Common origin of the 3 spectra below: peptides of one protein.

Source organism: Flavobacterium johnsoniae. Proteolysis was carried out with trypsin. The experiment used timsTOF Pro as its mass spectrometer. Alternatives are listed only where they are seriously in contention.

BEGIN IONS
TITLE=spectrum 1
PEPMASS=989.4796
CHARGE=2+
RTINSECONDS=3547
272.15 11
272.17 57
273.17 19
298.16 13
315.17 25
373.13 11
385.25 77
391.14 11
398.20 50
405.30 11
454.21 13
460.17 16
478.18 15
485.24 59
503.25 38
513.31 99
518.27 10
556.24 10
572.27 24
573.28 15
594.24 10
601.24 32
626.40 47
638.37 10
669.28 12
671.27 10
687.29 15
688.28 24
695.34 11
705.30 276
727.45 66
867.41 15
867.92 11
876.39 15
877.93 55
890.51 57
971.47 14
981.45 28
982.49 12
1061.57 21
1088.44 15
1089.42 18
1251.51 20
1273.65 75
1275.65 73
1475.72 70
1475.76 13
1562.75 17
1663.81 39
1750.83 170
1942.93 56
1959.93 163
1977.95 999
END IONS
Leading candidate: NISTSSDPDGNYTLQLPR - 0.99
Ions assigned: y2 272.17, y3 385.25, y4 513.31, y5 626.40, y6 727.45, y7 890.51, y9 1061.57, y11 1273.65, y13 1475.72, y14 1562.75, y15 1663.81, y16 1750.83, b3 315.17, b5 503.25, b7 705.30, b11 1088.44, b12 1251.51, y16-17^2 867.41, b4-18 398.20, b5-18 485.24, b6-18 572.27, b7-18 687.29, b7-17 688.28, prec 1977.95

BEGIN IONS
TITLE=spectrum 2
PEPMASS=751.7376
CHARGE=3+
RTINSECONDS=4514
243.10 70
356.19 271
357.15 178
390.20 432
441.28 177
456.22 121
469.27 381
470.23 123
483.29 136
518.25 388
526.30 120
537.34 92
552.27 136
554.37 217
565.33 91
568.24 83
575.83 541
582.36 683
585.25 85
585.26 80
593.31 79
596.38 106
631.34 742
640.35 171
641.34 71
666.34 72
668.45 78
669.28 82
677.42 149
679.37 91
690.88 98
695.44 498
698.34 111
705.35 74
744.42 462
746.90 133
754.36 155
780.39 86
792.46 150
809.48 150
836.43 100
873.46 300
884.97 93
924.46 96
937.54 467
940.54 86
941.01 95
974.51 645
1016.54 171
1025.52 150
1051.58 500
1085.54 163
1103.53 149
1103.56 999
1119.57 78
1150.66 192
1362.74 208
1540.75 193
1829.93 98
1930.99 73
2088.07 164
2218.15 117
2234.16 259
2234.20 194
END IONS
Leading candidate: VGAQLLLNQNVETELLQGEGK - 0.99
Ions assigned: y4 390.20, y5 518.25, y6 631.34, y7 744.42, y8 873.46, y9 974.51, y10 1103.56, y15^2 836.43, b4 356.19, b5 469.27, b6 582.36, b7 695.44, b8 809.48, b9 937.54, b10 1051.58, b11 1150.66, y10-18 1085.54, y14-18 1540.75, y17-17^2 941.01, b6-17 565.33, b8-17 792.46, b13-18 1362.74, a5 441.28, a6 554.37, internal-NQNV 456.22, internal-LNQN 470.23

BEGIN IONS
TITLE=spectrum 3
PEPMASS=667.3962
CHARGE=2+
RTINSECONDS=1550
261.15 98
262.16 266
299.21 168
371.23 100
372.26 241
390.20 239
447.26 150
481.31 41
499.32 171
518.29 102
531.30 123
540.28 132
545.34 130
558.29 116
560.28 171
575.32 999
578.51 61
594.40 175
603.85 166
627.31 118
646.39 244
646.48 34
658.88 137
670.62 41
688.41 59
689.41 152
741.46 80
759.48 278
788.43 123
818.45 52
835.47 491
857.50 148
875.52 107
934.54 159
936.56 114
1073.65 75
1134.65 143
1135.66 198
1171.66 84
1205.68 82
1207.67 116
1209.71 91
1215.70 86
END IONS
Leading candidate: KASIVFIGKENK - 0.99
Ions assigned: y2 261.15, y3 390.20, y4 518.29, y5 575.32, y6 688.41, y7 835.47, y8 934.54, y10 1134.65, y11 1205.68, b5 499.32, b6 646.39, b7 759.48, b10 1073.65, y5-17 558.29, y7-17 818.45, b5-18 481.31, b7-18 741.46, b7-18^2 371.23, prec-17^2 658.88, internal-IGK 299.21, internal-SIVF 447.26, y10 M+1 1135.66

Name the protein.
TonB-dependent Receptor Plug Domain (SAMN05444388_101504, A0A1M5GPF1).

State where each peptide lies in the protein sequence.
KASIVFIGKENK (148-159), NISTSSDPDGNYTLQLPR (192-209), VGAQLLLNQNVETELLQGEGK (729-749).

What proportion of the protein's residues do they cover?
They cover 5% of the protein, 51 of its 928 residues.